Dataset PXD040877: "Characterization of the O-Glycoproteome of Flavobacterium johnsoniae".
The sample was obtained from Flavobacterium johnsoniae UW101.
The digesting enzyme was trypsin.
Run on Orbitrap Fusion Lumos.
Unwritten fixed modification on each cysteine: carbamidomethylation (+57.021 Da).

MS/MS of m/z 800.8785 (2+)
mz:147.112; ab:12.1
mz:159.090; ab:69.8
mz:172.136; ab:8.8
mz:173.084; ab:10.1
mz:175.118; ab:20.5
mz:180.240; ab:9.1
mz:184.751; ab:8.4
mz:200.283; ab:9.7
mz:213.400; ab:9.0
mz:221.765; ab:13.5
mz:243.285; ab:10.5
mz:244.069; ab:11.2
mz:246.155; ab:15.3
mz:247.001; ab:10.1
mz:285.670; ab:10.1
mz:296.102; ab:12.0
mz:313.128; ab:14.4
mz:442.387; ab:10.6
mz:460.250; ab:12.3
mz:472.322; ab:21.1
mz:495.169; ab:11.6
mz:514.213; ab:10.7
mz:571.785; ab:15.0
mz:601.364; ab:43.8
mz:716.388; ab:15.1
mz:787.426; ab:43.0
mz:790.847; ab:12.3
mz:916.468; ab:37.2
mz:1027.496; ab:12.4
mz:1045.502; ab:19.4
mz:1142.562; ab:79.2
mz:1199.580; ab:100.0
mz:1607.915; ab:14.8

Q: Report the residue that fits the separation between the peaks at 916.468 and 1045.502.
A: The residue mass of glutamate (E) is 129.043, which matches the gap of 129.034.

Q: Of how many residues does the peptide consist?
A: The peptide is 15 residues long.

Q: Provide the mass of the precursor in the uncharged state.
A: Applying (m/z − 1.00728) × 2 yields 1599.742 Da.

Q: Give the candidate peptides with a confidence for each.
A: AGSWGPEEADELLAR (confidence 99%)

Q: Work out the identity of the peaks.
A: 159.090 immonium W, 175.118 y1, 246.155 y2, 472.322 y4, 571.785 y10++, 601.364 y5, 716.388 y6, 787.426 y7, 916.468 y8, 1027.496 y9-H2O, 1045.502 y9, 1142.562 y10, 1199.580 y11

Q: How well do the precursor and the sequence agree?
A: m/z calculated: 800.8837. Resulting error: -6.5 ppm.

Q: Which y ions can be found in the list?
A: y1, y2, y4, y5, y6, y7, y8, y9, y10 and y11.

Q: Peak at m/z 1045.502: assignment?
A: The peak at m/z 1045.502 is y9: the last 9 residues (EEADELLAR), charge 1+.

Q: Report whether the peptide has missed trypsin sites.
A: Missed sites: 0.